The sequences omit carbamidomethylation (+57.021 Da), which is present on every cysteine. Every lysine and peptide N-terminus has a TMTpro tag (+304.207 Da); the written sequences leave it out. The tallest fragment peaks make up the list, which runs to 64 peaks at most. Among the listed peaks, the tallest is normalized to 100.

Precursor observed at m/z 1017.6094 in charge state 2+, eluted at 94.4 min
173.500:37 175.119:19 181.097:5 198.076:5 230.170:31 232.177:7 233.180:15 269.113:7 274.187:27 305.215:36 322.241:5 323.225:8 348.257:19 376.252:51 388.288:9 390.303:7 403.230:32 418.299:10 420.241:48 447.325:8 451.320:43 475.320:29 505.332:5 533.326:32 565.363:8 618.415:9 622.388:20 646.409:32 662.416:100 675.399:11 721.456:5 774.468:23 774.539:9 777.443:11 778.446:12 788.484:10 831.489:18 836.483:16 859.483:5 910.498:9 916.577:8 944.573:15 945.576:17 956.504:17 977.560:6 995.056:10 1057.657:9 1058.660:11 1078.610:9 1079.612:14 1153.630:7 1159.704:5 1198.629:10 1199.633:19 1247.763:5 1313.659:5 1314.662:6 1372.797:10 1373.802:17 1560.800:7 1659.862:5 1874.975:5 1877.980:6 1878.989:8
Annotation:
  451.320 y1 +K
  565.363 y2 +N
  662.416 y3 +P
  777.443 y4 +D
  977.560 y6 +TV
  420.241 b1 +D
  533.326 b2 +L
  646.409 b3 +I
  774.468 b4 +Q
  831.489 b5 +G
  944.573 b6 +L
  1057.657 b7 +L
  1372.797 b10 +TVD
  859.483 y5-NH3
  505.332 a2
  618.415 a3
  916.577 a6
  305.215 intact tag
  945.576 b6 isotope
  1058.660 b7 isotope
Best hit: DLIQGLLTVDPNK (prob. 0.99)
Chemical formula: C79[13C]14H158N18[15N]4O27 | Calculated monoisotopic mass: 2033.2018 Da | Precursor error: +1.2 ppm | Matched intensity: 44% | Backbone bonds with an ion: 11 of 12 | Source protein: Ribosomal protein S6 kinase (Rps6ka5, D3ZY17) | Location: 690-702 | Protein's organism: Rattus norvegicus | Measured neutral mass: 2033.204 Da

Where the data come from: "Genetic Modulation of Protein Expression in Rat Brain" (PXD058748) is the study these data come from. organism=Rattus norvegicus. The sample: material: whole brain. For digestion, trypsin was used. Spectra were acquired by HCD fragmentation; the instrument was Orbitrap Fusion.